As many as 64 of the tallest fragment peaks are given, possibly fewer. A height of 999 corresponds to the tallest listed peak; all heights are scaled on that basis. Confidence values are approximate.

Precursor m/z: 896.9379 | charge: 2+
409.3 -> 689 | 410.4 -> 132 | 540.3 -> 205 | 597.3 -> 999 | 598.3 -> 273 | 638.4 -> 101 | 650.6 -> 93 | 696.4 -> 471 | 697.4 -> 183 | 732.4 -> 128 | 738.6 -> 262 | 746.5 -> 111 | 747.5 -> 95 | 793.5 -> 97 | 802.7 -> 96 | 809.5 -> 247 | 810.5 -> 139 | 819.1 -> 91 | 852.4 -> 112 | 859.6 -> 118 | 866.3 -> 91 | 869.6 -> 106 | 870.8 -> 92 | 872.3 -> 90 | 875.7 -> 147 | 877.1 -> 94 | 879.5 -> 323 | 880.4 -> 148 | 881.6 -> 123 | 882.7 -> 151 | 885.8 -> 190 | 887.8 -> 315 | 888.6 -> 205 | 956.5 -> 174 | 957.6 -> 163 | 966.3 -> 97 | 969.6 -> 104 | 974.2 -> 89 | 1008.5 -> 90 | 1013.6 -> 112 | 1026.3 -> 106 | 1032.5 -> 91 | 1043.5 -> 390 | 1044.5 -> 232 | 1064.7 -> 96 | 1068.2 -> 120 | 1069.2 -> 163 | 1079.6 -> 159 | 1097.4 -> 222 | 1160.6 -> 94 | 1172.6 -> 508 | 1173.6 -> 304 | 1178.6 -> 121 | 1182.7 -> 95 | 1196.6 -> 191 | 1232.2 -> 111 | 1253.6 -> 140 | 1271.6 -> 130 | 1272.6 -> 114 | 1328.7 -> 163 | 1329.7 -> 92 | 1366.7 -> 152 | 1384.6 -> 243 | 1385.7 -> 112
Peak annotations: y3 = 409.3, y4 = 540.3, y5 = 597.3, y6 = 696.4, y7 = 809.5, y8 = 956.5, y9 = 1043.5, y10 = 1172.6, y11 = 1271.6, y12 = 1328.7, y13^2+ = 738.6, b11 = 1196.6, b12 = 1253.6, b13 = 1384.6, b7-H2O = 732.4, b10-H2O = 1079.6, b11-H2O = 1178.6, b13-H2O = 1366.7, prec-H2O^2+ = 887.8, y3 iso1 = 410.4, y5 iso1 = 598.3, y6 iso1 = 697.4, y7 iso1 = 810.5, y9 iso1 = 1044.5, y10 iso1 = 1173.6, y11 iso1 = 1272.6, y12 iso1 = 1329.7, b13 iso1 = 1385.7
Match: STEFGVESFIVGMPHR
Probability: 99%
Modified residues: none
Error: -0.1 ppm
Share of listed intensity explained: 62%
Cleavages seen: 11 of 15
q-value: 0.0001
Order taken from the database: S1-E3, P14-R16

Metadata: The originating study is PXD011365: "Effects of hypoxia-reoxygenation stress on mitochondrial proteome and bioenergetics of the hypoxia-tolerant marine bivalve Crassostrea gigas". Taxon: Magallana gigas. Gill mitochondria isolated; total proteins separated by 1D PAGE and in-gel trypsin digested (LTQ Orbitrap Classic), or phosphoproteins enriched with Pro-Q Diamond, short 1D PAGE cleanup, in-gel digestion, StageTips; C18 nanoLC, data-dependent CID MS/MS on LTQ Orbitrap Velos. Sample conditions: material: gill mitochondria; extract: phosphoprotein-enriched mitochondrial proteins. The proteins were cleaved with trypsin. Fragment ions were generated by CID. Fragment tolerance: 0.5 m/z.